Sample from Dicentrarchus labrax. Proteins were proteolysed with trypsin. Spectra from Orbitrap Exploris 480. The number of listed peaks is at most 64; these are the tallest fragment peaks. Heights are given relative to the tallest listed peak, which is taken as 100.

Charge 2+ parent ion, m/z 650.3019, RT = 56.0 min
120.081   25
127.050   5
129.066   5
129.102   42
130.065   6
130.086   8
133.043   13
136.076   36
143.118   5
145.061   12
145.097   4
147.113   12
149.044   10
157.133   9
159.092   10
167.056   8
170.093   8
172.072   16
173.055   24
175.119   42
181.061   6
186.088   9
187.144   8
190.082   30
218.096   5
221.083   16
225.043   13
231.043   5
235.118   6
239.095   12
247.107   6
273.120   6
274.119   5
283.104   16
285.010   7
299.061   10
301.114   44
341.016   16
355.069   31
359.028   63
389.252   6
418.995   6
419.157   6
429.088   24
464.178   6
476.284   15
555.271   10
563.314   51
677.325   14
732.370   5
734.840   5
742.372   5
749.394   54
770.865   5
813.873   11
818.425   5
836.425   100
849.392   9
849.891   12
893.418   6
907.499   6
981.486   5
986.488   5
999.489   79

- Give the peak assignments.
  836.43 (y7) | 999.49 (y8) | 749.39 (y6) | 563.31 (y5) | 301.11 (b3) | 175.12 (y1) | 136.08 (Imm-Y) | 173.06 (b2) | 283.10 (b3-H2O) | 476.28 (y4) | 145.06 (a2) | 555.27 (y9-H2O++) | 159.09 (Imm-W) | 186.09 (internal-GQ) | 273.12 (a3) | 464.18 (b4) | 389.25 (y3) | 732.37 (y6-NH3) | 981.49 (y8-H2O) | 274.12 (internal-SW)

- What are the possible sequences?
  * DGQYSWSSTLR (99%)

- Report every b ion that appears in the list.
  b2, b3 and b4.

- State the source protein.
  Ig-like domain-containing protein (A0A8P4KJW5), residues 76 to 86.

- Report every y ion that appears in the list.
  y1, y3, y4, y5, y6, y7 and y8.